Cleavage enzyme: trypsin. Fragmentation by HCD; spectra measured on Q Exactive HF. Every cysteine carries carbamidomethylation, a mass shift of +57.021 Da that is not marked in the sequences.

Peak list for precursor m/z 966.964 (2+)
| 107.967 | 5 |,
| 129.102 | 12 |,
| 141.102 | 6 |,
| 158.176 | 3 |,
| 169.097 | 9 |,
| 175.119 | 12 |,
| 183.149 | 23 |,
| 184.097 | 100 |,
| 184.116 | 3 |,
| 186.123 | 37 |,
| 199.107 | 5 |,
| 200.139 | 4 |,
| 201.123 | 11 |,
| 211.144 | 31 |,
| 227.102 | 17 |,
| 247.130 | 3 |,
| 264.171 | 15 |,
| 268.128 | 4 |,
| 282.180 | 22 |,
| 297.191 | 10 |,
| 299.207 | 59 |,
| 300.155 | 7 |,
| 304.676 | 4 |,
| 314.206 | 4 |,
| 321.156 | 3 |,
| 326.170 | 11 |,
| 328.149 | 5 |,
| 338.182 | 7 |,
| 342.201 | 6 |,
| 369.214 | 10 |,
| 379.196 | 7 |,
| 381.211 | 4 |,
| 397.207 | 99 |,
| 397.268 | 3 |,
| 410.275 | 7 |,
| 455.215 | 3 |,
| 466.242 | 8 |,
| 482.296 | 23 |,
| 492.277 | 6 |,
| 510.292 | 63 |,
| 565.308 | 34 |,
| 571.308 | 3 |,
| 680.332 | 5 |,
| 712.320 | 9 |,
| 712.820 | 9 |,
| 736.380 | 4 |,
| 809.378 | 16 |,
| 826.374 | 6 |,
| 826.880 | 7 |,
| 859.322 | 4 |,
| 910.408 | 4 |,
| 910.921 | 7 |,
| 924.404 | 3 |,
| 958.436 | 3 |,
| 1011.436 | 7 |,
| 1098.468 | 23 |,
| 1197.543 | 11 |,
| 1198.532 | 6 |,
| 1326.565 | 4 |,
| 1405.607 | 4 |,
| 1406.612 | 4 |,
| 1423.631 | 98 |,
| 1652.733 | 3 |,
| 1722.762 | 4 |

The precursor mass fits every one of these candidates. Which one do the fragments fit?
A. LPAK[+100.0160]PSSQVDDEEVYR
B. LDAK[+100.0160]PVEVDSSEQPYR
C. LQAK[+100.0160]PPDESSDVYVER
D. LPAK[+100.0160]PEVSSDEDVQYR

The answer is D. The matched b and y ions number 11 for A, 4 for B, 3 for C and 17 for D.

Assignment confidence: 99%
Fragment ions: 175.119 -> y1 | 338.182 -> y2 | 466.242 -> y3 | 565.308 -> y4 | 680.332 -> y5 | 809.378 -> y6 | 924.404 -> y7 | 1011.436 -> y8 | 1098.468 -> y9 | 1197.543 -> y10 | 1423.631 -> y12 | 712.320 -> y12++ | 826.374 -> y13++ | 211.144 -> b2 | 282.180 -> b3 | 510.292 -> b4 | 736.380 -> b6 | 321.156 -> y2-NH3 | 1406.612 -> y12-NH3 | 264.171 -> b3-H2O | 492.277 -> b4-H2O | 183.149 -> a2 | 482.296 -> a4 | 141.102 -> internal PA-CO | 169.097 -> internal PA | 199.107 -> internal PE-CO | 227.102 -> internal PE | 300.155 -> internal AK[+100.0160] | 326.170 -> internal K[+100.0160]P | 397.207 -> internal PAK[+100.0160] | 455.215 -> internal K[+100.0160]PE | 712.820 -> y12++ 13C | 826.880 -> y13++ 13C